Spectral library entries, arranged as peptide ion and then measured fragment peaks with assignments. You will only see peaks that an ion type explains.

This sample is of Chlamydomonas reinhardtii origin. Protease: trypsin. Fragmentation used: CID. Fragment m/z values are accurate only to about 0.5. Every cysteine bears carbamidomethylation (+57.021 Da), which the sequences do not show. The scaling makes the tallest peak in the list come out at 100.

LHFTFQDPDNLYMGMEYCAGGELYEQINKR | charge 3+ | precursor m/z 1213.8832
398.2 5 b3
774.4 5 b6
851.1 5 y14++
889.5 16 b7
890.4 9 b7 M+1
950.6 5 y7
1009.8 6 y17++
1063.7 6 y8
1064.6 3 y8 M+1
1075.3 6 y18++
1176.7 12 y29+++
1192.7 3 y9
1270.4 15 y21++
1306.8 8 y11
1327.8 4 y22++
1376.4 100 y23++
1434.0 28 y24++
1498.0 11 y25++
1537.7 4 y13
1538.8 3 y13 M+1
1571.1 6 y26++
1622.0 30 y27++
1622.7 26 b13
1695.6 57 y28++
1700.8 4 y14
1701.8 3 y14 M+1
Estimated probability: 0.99

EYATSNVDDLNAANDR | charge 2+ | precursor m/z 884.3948
404.2 15 y3
447.2 10 b4-H2O
475.2 22 y4
546.3 29 y5
547.2 7 y5 M+1
660.3 52 y6
661.3 10 y6 M+1
738.5 23 y14++
747.4 36 b7-H2O
765.4 13 b7
773.4 21 y7
774.4 7 y7 M+1
862.4 10 b8-H2O
875.5 8 precursor-H2O++
986.5 7 y9-NH3
1003.5 100 y9
1004.4 30 y9 M+1
1090.4 12 b10-H2O
1102.5 28 y10
1103.5 14 y10 M+1
1108.5 11 b10
1216.6 32 y11
1217.7 12 y11 M+1
1222.6 8 b11
1275.6 13 b12-H2O
1293.6 9 b12
1303.6 29 y12
1304.6 16 y12 M+1
1364.6 7 b13
1404.7 21 y13
1405.6 9 y13 M+1
Estimated probability: 0.99

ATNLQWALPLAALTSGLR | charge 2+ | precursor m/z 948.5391
400.5 2 b4
511.6 2 b5-NH3
528.6 3 b5
533.6 4 y5
646.7 6 y6
696.6 3 b6-H2O
697.6 7 b6-NH3
714.6 8 b6
717.7 8 y7
767.6 3 b7-H2O
768.6 10 b7-NH3
785.6 10 b7
786.7 3 b7 M+1
788.7 5 y8
880.7 12 b8-H2O
881.7 26 b8-NH3
882.7 9 b8-NH3 M+1
898.7 27 b8
899.7 10 b8 M+1
998.8 100 y10
999.7 38 y10 M+1
1108.7 3 b10
1111.8 34 y11
1112.8 14 y11 M+1
1179.7 5 b11
1180.8 3 b11 M+1
1182.8 32 y12
1183.8 16 y12 M+1
1250.8 4 b12
1251.7 2 b12 M+1
1363.8 3 b13
1368.9 25 y13
1369.8 15 y13 M+1
1496.9 8 y14
1497.9 5 y14 M+1
Estimated probability: 0.99

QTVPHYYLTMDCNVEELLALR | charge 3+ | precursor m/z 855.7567
359.4 22 y3
472.4 20 y4
585.6 18 y5
714.6 23 y6
843.7 100 y7
844.6 48 y7 M+1
920.7 15 y15++
924.7 15 y8-H2O
942.6 32 y8
943.6 17 y8 M+1
985.7 26 b8-NH3
991.3 17 b16++
1002.5 21 y16++ or b8
1038.7 23 y9-H2O or b17-H2O++
1047.7 41 b17++
1056.7 20 y9
1086.7 18 b9-NH3
1095.4 49 b18-H2O++
1103.9 28 b9 or b18++
1130.8 17 b19-H2O++
1139.8 27 b19++
1168.9 30 y19++
1196.4 33 b20++
Estimated probability: 0.99